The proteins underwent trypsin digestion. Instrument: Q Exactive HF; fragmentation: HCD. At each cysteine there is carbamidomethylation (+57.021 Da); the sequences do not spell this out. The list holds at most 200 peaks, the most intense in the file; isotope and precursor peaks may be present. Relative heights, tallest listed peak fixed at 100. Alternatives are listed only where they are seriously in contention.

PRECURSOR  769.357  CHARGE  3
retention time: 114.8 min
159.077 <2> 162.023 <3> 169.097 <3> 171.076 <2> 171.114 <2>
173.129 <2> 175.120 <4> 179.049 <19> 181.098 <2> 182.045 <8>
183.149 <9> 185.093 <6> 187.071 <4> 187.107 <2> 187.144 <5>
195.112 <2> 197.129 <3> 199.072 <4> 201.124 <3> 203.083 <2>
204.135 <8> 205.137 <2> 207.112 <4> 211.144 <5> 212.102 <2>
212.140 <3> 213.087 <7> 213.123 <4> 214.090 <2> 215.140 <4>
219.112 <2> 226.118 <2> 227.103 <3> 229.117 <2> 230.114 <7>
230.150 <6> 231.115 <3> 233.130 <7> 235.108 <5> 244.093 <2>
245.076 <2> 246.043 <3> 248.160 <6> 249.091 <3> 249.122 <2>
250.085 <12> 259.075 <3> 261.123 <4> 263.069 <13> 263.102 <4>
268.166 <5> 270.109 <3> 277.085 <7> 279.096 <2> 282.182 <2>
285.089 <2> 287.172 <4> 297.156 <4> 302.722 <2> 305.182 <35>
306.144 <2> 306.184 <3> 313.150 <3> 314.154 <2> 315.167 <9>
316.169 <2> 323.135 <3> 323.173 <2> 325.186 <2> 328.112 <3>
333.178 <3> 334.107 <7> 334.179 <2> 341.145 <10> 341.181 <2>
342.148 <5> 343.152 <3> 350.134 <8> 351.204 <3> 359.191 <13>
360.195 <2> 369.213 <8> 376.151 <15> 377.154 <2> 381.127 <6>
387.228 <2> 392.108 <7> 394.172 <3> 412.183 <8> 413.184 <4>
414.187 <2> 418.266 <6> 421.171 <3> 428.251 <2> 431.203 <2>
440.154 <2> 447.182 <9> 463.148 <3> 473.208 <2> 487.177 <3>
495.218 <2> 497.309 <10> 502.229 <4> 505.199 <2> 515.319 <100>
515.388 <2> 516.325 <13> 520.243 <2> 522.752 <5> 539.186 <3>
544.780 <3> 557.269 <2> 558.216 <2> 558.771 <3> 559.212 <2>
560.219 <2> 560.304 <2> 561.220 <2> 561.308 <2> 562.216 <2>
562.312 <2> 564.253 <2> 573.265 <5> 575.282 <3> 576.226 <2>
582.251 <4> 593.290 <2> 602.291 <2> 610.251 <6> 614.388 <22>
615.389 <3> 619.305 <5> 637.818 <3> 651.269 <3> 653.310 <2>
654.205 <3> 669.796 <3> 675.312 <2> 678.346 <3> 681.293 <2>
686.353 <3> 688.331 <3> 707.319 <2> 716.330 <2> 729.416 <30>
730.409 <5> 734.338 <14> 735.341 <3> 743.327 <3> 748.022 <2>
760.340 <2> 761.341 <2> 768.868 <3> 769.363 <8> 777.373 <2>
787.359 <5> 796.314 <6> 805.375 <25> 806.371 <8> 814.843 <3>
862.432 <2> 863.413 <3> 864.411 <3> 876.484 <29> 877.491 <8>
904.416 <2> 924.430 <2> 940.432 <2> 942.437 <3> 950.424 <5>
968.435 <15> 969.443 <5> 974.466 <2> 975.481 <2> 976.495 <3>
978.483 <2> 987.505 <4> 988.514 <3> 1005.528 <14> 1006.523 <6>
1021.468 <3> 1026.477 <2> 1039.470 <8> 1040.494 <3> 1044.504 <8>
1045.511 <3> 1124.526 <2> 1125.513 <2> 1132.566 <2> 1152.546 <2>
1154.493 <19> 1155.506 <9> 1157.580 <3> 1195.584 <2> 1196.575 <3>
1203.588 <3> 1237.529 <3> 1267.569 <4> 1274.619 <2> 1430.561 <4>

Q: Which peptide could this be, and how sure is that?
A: {"KTEPYDAYADM(ox)EFDVPIGTK": "99%"}

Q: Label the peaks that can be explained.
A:
515.32  y5
305.18  y3
729.42  y7
876.48  y8
805.38  b7
614.39  y6
1154.49  b10
968.44  b8
376.15  internal-PYD
734.34  b6
1005.53  y9
263.07  internal-DM(ox)
516.33  y5 iso1
359.19  b3
497.31  y5-H2O
183.15  internal-PI-CO
1155.51  b10 iso1
350.13  internal-YDA
1039.47  b9
369.21  internal-PIGT
806.37  b7 iso1
877.49  y8 iso1
277.09  internal-M(ox)E
233.13  internal-PY-CO
334.11  internal-ADM(ox)
610.25  internal-PYDAY
248.16  y2
1006.52  y9 iso1
418.27  y4
230.15  b2
787.36  b7-H2O
235.11  internal-AY
268.17  internal-PIG
969.44  b8 iso1
211.14  internal-PI
619.31  b5
950.42  b8-H2O
1267.57  y11
987.51  y9-H2O
263.10  internal-FD
213.12  b2-NH3
1430.56  b12
261.12  internal-PY
207.11  internal-AY-CO
287.17  y3-H2O
187.07  internal-DA
615.39  y6 iso1
197.13  internal-VP
735.34  b6 iso1
259.08  internal-M(ox)E-H2O
421.17  internal-DAYA
227.10  internal-EP
463.15  internal-ADM(ox)E
651.27  b11(2+)
212.14  b2-H2O
249.09  internal-M(ox)E-CO
1021.47  b9-H2O
1203.59  y11-CH4SO
201.12  y4-NH3(2+)
988.51  y9-H2O iso1
1237.53  b11-CH4SO
306.18  y3 iso1
341.18  b3-H2O
1274.62  y12-CH4SO
1152.55  y10
777.37  a7
171.11  internal-IG
748.02  p-CH4SO(3+)
279.10  internal-YD
360.20  b3 iso1
520.24  b9(2+)
716.33  b6-H2O
377.15  internal-PYD iso1
602.29  b5-NH3
306.14  internal-AYA
159.08  internal-GT

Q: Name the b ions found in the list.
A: b2, b3, b5, b6, b7, b8, b9, b10, b11 and b12.

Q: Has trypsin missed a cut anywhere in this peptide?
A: 1 skipped, after K1.

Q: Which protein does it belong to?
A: Probable NADH dehydrogenase [ubiquinone] iron-sulfur protein 2, mitochondrial (gas-1, Q93873, Caenorhabditis elegans), residues 323 to 342 (other genes whose proteins hold it: 1).

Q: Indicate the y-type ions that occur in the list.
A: y2, y3, y4, y5, y6, y7, y8, y9, y10 and y11.